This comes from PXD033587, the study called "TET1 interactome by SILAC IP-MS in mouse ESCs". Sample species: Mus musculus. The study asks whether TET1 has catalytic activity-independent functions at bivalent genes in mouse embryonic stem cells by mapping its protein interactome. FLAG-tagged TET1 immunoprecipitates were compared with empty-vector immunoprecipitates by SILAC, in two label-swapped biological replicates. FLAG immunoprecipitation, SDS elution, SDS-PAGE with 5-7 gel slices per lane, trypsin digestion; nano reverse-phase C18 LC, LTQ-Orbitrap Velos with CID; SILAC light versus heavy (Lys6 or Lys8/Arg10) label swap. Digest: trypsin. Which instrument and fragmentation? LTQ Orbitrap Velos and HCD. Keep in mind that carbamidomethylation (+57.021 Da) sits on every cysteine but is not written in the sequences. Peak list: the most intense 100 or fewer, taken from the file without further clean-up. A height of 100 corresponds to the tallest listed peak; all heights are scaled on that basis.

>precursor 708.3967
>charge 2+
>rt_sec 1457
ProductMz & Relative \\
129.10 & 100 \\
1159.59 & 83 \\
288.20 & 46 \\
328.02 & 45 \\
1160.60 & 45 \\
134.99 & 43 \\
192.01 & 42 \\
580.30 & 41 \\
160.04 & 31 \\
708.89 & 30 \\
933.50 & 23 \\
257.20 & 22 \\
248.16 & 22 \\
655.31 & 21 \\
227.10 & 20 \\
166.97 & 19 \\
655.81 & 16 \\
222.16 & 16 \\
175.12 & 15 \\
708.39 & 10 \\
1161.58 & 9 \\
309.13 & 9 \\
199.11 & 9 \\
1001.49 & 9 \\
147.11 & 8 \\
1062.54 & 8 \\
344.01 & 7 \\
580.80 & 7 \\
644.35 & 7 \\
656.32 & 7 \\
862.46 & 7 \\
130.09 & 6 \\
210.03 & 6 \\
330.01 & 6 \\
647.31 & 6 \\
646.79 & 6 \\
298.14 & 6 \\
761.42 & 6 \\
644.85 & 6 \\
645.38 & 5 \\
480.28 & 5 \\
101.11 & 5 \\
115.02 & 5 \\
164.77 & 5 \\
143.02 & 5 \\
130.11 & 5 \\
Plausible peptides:
- KKPEATSQAQVTK | 0.99
Modifications: none | Theoretical neutral mass: 1414.7780 Da | Precursor mass error: +0.6 ppm | Intensity explained: 47% | Cleavages seen: 8 of 12 | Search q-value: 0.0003 | Order taken from the database: S7-V11
Fragment ions:
129.10  y1-H2O
1159.59  y11
1160.60  y11 M+1
580.30  y11++
933.50  y9
257.20  b2
248.16  y2
147.11  y1
1062.54  y10
580.80  y11++ M+1
644.35  y12++
862.46  y8
130.09  y1-NH3
298.14  internal PEA
761.42  y7
644.85  y12++ M+1
101.11  a1
130.11  y1-H2O M+1